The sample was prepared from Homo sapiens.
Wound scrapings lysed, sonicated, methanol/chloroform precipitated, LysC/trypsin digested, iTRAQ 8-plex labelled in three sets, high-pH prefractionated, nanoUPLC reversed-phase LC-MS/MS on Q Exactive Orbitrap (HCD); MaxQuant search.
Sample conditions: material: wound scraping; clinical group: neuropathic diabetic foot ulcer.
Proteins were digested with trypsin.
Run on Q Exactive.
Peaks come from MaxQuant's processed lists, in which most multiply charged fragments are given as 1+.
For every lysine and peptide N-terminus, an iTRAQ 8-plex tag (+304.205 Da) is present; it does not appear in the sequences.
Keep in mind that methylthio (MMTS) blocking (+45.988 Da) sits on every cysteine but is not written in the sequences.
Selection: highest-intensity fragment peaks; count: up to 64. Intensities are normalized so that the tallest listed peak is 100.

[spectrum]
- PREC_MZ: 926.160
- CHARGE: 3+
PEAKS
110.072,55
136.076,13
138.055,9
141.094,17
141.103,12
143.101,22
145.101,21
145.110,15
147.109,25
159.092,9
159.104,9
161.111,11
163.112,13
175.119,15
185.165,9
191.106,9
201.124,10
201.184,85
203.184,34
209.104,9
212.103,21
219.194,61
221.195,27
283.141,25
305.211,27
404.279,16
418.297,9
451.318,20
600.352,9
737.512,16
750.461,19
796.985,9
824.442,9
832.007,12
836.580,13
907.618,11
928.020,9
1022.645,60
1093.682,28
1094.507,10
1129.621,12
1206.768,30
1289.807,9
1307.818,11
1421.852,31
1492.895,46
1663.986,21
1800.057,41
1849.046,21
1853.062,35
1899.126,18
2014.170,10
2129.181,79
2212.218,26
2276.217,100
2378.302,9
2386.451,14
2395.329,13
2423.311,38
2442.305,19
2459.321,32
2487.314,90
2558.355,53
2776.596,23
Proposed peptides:
1. KVADALTNAVAHVDDM(ox)PNALS (likely, 75%)
2. KVADALTNAVAHVDDMP(ox)NALS (long shot, 20%)
These differ only in where the modification sits.
Identified fragments (best match): b1 at 737.512; b2 at 836.580; b3 at 907.618; b4 at 1022.645; b5 at 1093.682; b6 at 1206.768; b7 at 1307.818; b8 at 1421.852; b9 at 1492.895; b11++ at 832.007; b12 at 1800.057; b13 at 1899.126; b14 at 2014.170; b15 at 2129.181; b16 at 2276.217; b18 at 2487.314; b19 at 2558.355; y2-H2O at 201.124; b7-H2O at 1289.807; b16-CH4SO at 2212.218; b18-CH4SO at 2423.311; a18 at 2459.321; internal AH at 209.104; internal PN at 212.103; internal PNA at 283.141; Imm-H at 110.072; whole tag at 305.211